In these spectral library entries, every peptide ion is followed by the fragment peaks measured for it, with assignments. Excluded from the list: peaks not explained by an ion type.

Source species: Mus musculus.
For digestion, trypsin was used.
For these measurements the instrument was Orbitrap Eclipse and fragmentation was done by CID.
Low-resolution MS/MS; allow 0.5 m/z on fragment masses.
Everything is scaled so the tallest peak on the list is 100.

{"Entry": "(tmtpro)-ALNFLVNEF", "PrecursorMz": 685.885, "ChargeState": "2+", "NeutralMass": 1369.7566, "masses": [603.5, 962.6, 863.6, 750.5, 409.2, 1076.8, 677.3, 508.3, 491.2, 277.2, 295.1, 768.5, 509.3, 410.0], "heights": [100, 52, 17, 10, 10, 9, 8, 7, 3, 3, 2, 2, 2, 2], "annotation": ["b3", "b6", "b5", "b4", "y3", "b7", "p-H2O^2", "y4", "y4-NH3", "y2-H2O", "y2", "y6", "y4 isotope", "y3 isotope"]}
Confidence in the match: secure, 99%

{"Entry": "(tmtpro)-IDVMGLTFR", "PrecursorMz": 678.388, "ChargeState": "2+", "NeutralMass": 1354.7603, "masses": [823.5, 533.5, 938.6, 669.5, 933.7, 820.5, 418.4, 735.6, 763.5, 1034.6, 724.4, 305.2, 1016.7, 1163.8, 390.4, 593.4, 939.5, 824.6, 1181.7], "heights": [100, 69, 48, 29, 25, 19, 16, 15, 15, 14, 12, 12, 11, 11, 9, 7, 6, 6, 5], "annotation": ["y7", "b2", "y8", "p-H2O^2", "b6", "b5", "b1", "a4", "b4", "b7", "y6", "y2-NH3", "b7-H2O", "b8-H2O", "a1", "y5", "y8 isotope", "y7 isotope", "b8"]}
Confidence in the match: secure, 99%